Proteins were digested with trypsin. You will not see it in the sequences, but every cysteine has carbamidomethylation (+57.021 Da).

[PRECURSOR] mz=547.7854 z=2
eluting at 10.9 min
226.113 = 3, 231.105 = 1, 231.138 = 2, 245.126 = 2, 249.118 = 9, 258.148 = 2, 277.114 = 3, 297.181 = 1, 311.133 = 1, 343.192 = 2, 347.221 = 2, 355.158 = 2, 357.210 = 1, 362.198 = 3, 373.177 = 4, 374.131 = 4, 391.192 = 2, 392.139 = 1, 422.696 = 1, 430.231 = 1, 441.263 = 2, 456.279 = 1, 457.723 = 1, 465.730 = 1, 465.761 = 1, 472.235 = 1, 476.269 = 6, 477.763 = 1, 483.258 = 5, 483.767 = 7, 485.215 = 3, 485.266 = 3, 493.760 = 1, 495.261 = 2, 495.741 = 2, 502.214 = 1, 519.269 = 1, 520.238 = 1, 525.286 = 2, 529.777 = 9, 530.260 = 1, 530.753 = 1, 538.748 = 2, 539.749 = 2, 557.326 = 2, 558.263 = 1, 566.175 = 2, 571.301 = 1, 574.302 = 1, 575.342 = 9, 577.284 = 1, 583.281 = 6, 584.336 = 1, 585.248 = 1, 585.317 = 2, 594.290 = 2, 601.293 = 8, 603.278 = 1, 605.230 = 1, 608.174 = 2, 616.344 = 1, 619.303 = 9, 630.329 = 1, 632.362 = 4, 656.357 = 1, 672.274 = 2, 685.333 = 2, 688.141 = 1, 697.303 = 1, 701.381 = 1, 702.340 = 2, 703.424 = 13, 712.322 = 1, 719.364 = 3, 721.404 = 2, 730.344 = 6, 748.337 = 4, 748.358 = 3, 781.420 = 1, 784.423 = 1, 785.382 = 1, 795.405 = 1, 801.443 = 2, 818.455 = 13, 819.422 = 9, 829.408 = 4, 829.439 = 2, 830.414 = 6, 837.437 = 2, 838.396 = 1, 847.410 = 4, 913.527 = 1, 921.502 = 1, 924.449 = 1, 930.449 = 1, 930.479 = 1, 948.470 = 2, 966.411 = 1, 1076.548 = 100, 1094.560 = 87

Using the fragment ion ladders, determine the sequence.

Precursor neutral mass is 1093.556 Da (m/z 547.7854, charge state 2+).

y ions read from the C-terminal end; the starting point is water plus a proton (19.018):
y? 347.221: +328.203 = an open gap
y? 476.269: +129.048 = E
y? 575.342: +99.073 = V
y? 703.424: +128.082 = K
y? 818.455: +115.031 = D
Beyond the last y ion, up to the whole peptide (MH+): 276.11 = a mass that would fit E + F

The b ladder begins at 1.007 (a proton) and is read from the N-terminus:
b2 277.114: +276.107 = a mass that would fit E + F
b3 392.139: +115.025 = D
b4 520.238: +128.099 = K
b5 619.303: +99.065 = V
b6 748.358: +129.055 = E
b7 847.410: +99.052 = V
b8 948.470: +101.060 = T
What remains between the final b ion and the whole peptide (MH+, less water)? 128.08 = K

Putting the steps together: [276.107 Da]DKVEVTK. This is not a full sequence.

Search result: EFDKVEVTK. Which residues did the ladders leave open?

EF weighs 276.111, for the gap of 276.107.
Whole peptide: calculated 1093.566 Da, measured 1093.556.

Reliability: near certain, 99%
Ion assignments:
  231.138 y2-NH3
  249.118 a2
  277.114 b2
  347.221 y3
  357.210 internal KVE
  374.131 b3-H2O
  391.192 internal FDK
  392.139 b3
  456.279 internal KVEV
  465.730 b8-H2O²⁺
  472.235 internal DKVE
  476.269 y4
  483.258 y8²⁺
  520.238 b4
  557.326 y5-H2O
  575.342 y5
  601.293 b5-H2O
  619.303 b5
  703.424 y6
  730.344 b6-H2O
  748.358 b6
  801.443 y7-NH3
  818.455 y7
  819.422 a7
  829.408 b7-H2O
  847.410 b7
  930.449 b8-H2O
  948.470 b8
  1094.560 prec